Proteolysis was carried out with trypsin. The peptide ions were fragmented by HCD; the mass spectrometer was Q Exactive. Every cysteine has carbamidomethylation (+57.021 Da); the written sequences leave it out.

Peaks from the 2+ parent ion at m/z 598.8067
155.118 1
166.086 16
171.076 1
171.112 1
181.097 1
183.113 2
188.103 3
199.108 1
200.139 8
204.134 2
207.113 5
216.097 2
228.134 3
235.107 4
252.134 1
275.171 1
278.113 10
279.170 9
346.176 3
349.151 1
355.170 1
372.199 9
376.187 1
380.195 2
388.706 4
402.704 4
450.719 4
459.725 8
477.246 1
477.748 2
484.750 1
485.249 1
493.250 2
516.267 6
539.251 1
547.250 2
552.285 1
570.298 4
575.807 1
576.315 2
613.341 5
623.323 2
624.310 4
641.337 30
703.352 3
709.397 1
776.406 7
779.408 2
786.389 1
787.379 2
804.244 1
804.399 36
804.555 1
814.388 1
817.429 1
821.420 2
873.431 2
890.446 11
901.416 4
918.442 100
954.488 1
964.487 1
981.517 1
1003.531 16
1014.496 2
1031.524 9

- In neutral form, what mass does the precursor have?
  Mass (neutral) 1195.599 Da, computed as (m/z − 1.00728) × 2.

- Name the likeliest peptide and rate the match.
  NTRPTAYNLF - almost certain, 99%

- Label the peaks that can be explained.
  166.09	y1
171.11	int. PT-CO
181.10	int. PT-H2O
188.10	a2
199.11	int. PT
200.14	int. NL-CO
207.11	int. AY-CO
216.10	b2
228.13	int. NL
235.11	int. AY
278.11	int. YN
279.17	y2
349.15	int. AYN
355.17	b3-NH3
372.20	b3
376.19	y3-NH3
402.70	b7^2
450.72	b8-H2O^2
459.73	b8^2
516.27	b9^2
539.25	y4-NH3
547.25	int. PTAYN
552.29	b5-H2O
570.30	b5
613.34	a6
623.32	b6-H2O
624.31	b6-NH3
641.34	b6
776.41	a7
786.39	b7-H2O
787.38	b7-NH3
804.40	b7
890.45	a8
901.42	b8-NH3
918.44	b8
964.49	y8-NH3
981.52	y8
1003.53	a9
1014.50	b9-NH3
1031.52	b9

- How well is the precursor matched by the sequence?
  Calculation gives m/z 598.8066, hence an error of +0.2 ppm.